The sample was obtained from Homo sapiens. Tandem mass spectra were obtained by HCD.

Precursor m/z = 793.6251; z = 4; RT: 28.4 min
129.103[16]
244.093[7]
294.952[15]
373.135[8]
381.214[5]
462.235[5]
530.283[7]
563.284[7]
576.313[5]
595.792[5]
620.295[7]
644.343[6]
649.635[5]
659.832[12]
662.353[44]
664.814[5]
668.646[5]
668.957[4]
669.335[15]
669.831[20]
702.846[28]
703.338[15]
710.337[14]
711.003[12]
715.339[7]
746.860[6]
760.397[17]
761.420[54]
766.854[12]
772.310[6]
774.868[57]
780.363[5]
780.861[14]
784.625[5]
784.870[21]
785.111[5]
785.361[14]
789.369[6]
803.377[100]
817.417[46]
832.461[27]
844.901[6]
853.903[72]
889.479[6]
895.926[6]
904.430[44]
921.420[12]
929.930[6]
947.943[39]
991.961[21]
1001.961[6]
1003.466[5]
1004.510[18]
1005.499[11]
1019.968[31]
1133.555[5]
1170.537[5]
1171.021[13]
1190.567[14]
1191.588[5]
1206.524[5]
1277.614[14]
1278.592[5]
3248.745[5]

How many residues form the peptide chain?
Number of residues: 33.

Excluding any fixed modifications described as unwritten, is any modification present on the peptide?
Modifications to report: none.

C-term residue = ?
Arginine (R).

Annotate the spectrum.
y6 = 576.31 | y8 = 760.40 | y9 = 817.42 | y11^2 = 530.28 | y14^2 = 702.85 | y16^2 = 774.87 | y17^2 = 803.38 | y18^2 = 853.90 | y19^2 = 904.43 | y20^2 = 947.94 | y22^2 = 1019.97 | b4 = 462.24 | b5 = 563.28 | b6 = 662.35 | b7 = 761.42 | b7^2 = 381.21 | b8 = 832.46 | b9 = 889.48 | b10 = 1004.51 | b11 = 1133.56 | b12 = 1190.57 | b12^2 = 595.79 | b13 = 1277.61 | y18-H2O^2 = 844.90 | y19-NH3^2 = 895.93 | b6-H2O = 644.34 | p-NH3^4 = 789.37 | int. EN = 244.09 | int. EEN = 373.14

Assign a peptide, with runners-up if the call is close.
KADFTVVAGDEGSSTTGGSSEENKGPSGSAVSR, probability 99%

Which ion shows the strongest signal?
m/z 803.377: y17^2, the last 17 residues (GGSSEENKGPSGSAVSR), charge 2+.

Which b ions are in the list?
b4, b5, b6, b7, b8, b9, b10, b11, b12 and b13.